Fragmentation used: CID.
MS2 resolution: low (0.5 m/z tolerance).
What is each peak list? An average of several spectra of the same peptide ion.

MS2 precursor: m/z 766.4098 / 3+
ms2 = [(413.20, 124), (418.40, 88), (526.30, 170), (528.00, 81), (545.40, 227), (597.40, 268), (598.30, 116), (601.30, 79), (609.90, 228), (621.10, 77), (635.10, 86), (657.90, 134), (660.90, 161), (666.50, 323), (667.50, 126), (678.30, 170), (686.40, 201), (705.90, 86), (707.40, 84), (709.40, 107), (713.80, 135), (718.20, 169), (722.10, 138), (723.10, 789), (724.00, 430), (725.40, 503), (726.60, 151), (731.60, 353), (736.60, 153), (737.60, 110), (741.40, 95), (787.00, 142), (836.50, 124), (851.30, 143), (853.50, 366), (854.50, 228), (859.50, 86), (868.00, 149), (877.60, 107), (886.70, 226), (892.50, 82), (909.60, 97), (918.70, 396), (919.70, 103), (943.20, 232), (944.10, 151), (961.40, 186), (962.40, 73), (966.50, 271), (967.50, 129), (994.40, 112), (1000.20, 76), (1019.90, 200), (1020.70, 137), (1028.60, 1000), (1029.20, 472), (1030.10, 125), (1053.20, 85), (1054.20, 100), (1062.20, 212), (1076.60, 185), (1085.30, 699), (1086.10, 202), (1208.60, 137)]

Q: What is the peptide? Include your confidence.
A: {"KLGYTFNHQELLQQALTHR": "99%"}

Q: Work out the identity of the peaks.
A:
413.20,y3
526.30,y4
545.40,b9^2+ or b5-H2O
597.40,y5
598.30,y5 13C
609.90,b10^2+
666.50,b11^2+
707.40,y6-H2O
723.10,b12^2+
725.40,y6
726.60,y6 13C
787.00,b13^2+
853.50,y7
854.50,y7 13C
868.00,y14^2+
877.60,b15-H2O^2+
886.70,b15^2+
918.70,y15^2+
943.20,b16^2+
961.40,b8
962.40,b8 13C
966.50,y8
967.50,y8 13C
1000.20,y16^2+
1028.60,y17^2+
1053.20,b18-H2O^2+
1062.20,b18^2+
1085.30,y18^2+
1208.60,y10

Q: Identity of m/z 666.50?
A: m/z 666.50: b11^2+, the first 11 residues (KLGYTFNHQEL), charge 2+.

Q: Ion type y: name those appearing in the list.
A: y3, y4, y5, y6, y7, y8, y10, y14, y15, y16, y17 and y18.

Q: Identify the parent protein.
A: Ribonuclease 3 (rnc, P0A7Y0), residues 12 to 30.